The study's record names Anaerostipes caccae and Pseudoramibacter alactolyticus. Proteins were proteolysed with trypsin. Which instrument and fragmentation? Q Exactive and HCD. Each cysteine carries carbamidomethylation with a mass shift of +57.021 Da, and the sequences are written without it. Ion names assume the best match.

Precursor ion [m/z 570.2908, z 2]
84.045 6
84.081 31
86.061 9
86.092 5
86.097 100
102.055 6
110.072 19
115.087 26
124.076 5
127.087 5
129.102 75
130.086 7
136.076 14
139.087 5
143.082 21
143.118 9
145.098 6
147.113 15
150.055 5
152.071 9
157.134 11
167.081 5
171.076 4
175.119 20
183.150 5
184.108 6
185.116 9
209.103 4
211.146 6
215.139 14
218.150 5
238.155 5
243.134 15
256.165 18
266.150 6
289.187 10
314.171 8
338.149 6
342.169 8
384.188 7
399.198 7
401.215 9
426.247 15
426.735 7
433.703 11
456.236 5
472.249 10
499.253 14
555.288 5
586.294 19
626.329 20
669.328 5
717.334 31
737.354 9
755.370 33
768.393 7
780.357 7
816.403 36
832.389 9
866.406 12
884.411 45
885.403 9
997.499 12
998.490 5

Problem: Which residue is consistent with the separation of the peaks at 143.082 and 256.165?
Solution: Subtraction gives 113.083, which matches the residue mass of leucine or isoleucine (L/I) (113.084).

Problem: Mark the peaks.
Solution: 147.113 [y1 +K] | 218.150 [y2 +A] | 289.187 [y3 +A] | 426.247 [y4 +H] | 555.288 [y5 +E] | 626.329 [y6 +A] | 755.370 [y7 +E] | 884.411 [y8 +E] | 997.499 [y9 +L] | 499.253 [y9²⁺] | 143.082 [b2 +AA] | 256.165 [b3 +L] | 129.102 [y1-H2O] | 130.086 [y1-NH3] | 737.354 [y7-H2O] | 866.406 [y8-H2O] | 433.703 [y8-H2O²⁺] | 238.155 [b3-H2O] | 115.087 [a2] | 209.103 [internal HA] | 215.139 [internal LE-CO] | 243.134 [internal LE] | 314.171 [internal ALE] | 338.149 [internal AEH] | 84.045 [imm(E-H2O)] | 84.081 [imm(K-NH3)] | 86.097 [imm(L/I)] | 102.055 [imm(E)] | 110.072 [imm(H)]

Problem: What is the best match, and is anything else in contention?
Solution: AALEEAEHAAK
ID confidence: 99%
Other contenders: none found

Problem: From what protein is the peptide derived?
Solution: Rubredoxin (ANACAC_03145, B0MI33, Anaerostipes caccae), residues 97 to 107.

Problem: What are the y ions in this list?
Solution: y1, y2, y3, y4, y5, y6, y7, y8 and y9.

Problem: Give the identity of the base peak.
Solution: Assignment for m/z 86.097: imm(L/I), i.e. the immonium ion of leucine or isoleucine.

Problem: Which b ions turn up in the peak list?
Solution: b2 and b3.